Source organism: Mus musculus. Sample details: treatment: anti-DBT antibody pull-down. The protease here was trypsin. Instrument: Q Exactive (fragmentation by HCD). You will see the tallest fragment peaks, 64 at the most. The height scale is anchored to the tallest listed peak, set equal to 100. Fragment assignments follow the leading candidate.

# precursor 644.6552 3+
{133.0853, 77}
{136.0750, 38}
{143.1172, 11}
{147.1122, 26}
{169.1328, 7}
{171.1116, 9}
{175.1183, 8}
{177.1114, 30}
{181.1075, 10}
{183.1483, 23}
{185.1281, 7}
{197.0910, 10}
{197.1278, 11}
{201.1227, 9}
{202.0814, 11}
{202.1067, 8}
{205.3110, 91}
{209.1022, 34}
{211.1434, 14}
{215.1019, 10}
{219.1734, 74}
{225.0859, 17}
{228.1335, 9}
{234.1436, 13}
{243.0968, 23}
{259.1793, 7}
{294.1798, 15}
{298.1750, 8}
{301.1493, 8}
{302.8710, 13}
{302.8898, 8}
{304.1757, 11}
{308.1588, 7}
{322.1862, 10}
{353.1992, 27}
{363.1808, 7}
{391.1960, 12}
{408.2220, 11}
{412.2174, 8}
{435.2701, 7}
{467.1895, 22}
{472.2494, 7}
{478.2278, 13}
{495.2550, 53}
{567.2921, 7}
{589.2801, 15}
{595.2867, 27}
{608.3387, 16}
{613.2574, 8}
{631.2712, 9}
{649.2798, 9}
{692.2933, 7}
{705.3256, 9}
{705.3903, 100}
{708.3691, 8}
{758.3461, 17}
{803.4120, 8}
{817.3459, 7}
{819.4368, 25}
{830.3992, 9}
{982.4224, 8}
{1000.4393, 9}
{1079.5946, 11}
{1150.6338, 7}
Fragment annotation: 705.39 -> y6 | 495.26 -> y4 | 136.08 -> Imm-Y | 353.20 -> y6^2 | 147.11 -> y1 | 819.44 -> y7 | 243.10 -> b2 | 467.19 -> int. DFFG | 225.09 -> b2-H2O | 608.34 -> y5 | 294.18 -> y2 | 478.23 -> y4-NH3 | 391.20 -> y3-NH3 | 408.22 -> y3 | 215.10 -> a2 | 649.28 -> b5 | 631.27 -> b5-H2O | 1000.44 -> b8 | 298.18 -> int. PIS | 412.22 -> int. NPIS | 982.42 -> b8-H2O
Candidate: (ac)-EAYKDFFGINPISNFK
Estimated confidence: 85%
Runners-up: something unlisted (15%)
Modifications: acetylation on the N-terminus
Molecular formula: C92H130N20O26
Calculated mass: 1930.9465 Da
Precursor error: -1.4 ppm
Explained intensity: 40%
Bonds covered: 10 of 15
From protein: Sarcalumenin (Srl, Q7TQ48)
Location: 398-413
Taxon: Mus musculus
Observed mass: 1930.944 Da